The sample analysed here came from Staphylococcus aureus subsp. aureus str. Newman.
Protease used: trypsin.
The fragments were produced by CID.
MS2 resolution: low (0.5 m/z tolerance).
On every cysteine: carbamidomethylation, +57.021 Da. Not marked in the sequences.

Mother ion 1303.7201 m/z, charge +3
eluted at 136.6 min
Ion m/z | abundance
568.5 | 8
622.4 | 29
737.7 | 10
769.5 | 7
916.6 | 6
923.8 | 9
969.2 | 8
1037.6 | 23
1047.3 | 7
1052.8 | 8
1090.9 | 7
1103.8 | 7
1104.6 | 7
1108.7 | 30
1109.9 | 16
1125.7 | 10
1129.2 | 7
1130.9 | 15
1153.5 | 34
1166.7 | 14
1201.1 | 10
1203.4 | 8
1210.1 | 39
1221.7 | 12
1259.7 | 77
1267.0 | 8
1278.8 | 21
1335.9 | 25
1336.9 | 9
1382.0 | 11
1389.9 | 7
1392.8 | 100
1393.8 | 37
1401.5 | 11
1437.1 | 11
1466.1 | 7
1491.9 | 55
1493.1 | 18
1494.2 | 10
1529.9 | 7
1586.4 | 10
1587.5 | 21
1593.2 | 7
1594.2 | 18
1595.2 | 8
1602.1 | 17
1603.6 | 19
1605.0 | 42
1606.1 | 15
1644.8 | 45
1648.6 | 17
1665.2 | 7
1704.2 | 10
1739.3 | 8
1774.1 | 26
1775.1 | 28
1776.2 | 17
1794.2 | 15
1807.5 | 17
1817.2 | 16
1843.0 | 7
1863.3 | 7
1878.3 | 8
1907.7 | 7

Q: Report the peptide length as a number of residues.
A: 40 residues long.

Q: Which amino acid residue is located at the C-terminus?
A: K (lysine).

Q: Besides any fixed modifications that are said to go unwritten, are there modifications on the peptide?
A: Yes, the peptide carries a heavy SILAC label on K8, a heavy SILAC label on K13 and a heavy SILAC label on K40.

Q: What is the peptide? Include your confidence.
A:
- VAVAGGIK[+8.0142]PDTIK[+8.0142]DIVAESPDLVIVGGGIANADDPVEAAK[+8.0142], 99%

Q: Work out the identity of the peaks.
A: y7 at 737.7, y9 at 923.8, y10 at 1037.6, y11 at 1108.7, y12 at 1221.7, y13 at 1278.8, y14 at 1335.9, y15 at 1392.8, y16 at 1491.9, y17 at 1605.0, y18 at 1704.2, y19 at 1817.2, y32++ at 1603.6, b7 at 568.5, b10 at 916.6, b12 at 1130.9, b13 at 1267.0, b14 at 1382.0, b16 at 1594.2, b17 at 1665.2, b18 at 1794.2, b21++ at 1047.3, b22++ at 1103.8, b23++ at 1153.5, b23+++ at 769.5, b24++ at 1210.1, b25++ at 1259.7, b29++ at 1401.5, b30++ at 1437.1, b32++ at 1529.9, b34++ at 1644.8, b35+++ at 1129.2, b38++ at 1843.0, b39++ at 1878.3, b19-H2O at 1863.3, y11 13C at 1109.9, y14 13C at 1336.9, y15 13C at 1393.8, y16 13C at 1493.1, b16 13C at 1595.2, y17 13C at 1606.1

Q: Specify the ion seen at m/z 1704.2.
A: What appears at m/z 1704.2 is y18, namely the last 18 residues (VIVGGGIANADDPVEAAK), charge 1+.